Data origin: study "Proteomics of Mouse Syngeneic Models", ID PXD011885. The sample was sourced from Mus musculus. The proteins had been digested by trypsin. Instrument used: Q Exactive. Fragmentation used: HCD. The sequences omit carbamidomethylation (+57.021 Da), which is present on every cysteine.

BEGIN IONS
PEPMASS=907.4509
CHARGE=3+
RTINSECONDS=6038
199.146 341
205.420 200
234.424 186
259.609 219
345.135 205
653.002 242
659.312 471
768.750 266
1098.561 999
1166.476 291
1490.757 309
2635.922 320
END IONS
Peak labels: 199.146 [b2+], 659.312 [y5+], 1098.561 [y9+]
Putative IDs:
  VVEEINGNNYVYIDPTQLPYDHK	60%
Neutral mass: 2719.331 Da